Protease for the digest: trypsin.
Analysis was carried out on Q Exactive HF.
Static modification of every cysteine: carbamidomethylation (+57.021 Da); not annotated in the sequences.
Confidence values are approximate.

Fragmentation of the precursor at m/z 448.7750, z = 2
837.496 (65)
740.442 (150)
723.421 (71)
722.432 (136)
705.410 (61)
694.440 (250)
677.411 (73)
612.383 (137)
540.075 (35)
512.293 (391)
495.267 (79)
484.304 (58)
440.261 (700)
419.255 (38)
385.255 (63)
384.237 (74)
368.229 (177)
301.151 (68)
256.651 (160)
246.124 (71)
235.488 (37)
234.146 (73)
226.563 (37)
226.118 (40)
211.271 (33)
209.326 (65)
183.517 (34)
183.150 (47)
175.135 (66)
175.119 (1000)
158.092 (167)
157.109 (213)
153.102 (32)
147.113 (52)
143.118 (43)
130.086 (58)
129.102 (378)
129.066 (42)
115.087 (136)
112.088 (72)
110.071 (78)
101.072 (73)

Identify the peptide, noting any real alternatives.
RQVQPLR
Posterior probability: 99%

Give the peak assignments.
immonium Q (101.072), immonium R-NH3 (112.088), y1-H2O (157.109), y1-NH3 (158.092), y1 (175.119), internal QP (226.118), b4++ (256.651), y3-NH3 (368.229), b3 (384.237), y3 (385.255), precursor-NH3++ (440.261), b4-NH3 (495.267), b4 (512.293), y5 (612.383), a6 (694.440), b6-NH3 (705.410), b6 (722.432), y6-NH3 (723.421), y6 (740.442)

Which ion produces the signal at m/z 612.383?
Ion y5 is the peak at m/z 612.383: the last 5 residues (VQPLR), charge 1+.

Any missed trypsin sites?
1; cleavage was missed after R1.